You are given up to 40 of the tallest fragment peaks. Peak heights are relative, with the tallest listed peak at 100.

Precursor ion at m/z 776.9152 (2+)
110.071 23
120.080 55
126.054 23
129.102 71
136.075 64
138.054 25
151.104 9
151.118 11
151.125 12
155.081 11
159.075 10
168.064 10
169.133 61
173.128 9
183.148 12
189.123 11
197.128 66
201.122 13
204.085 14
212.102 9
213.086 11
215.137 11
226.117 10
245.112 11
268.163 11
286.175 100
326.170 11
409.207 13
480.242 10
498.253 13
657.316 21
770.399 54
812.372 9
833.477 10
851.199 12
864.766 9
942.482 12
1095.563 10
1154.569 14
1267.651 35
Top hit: GEVDGKAIPDLTAPVA (fairly confident, 90%)
Theoretical neutral mass: 1551.8144 Da
Bond coverage: 5 of 15
From protein: Vinculin (VCL, P18206)
Protein positions: 30-45
Protein's organism: Homo sapiens
Order taken from the database: G1-A7, P9-L11, T12-A13, V15-A16
Peaks accounted for: 159.075 [a2]; 189.123 [y2]; 268.163 [y3-H2O]; 286.175 [y3]; 326.170 [int. IPD]; 498.253 [int. PDLTA]; 657.316 [b7]; 770.399 [b8]; 1095.563 [b11]; 1267.651 [b13]

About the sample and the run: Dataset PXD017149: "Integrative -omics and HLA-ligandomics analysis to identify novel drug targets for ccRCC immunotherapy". The material is from Homo sapiens. Recorded for this sample: material: tumor tissue; clinical group: clear cell renal cell carcinoma; extract: HLA class II peptides (Tü39 and L243 immunoprecipitation). The peptides were not produced by a protease digestion step. The spectra come from LTQ Orbitrap, and fragmentation was by HCD.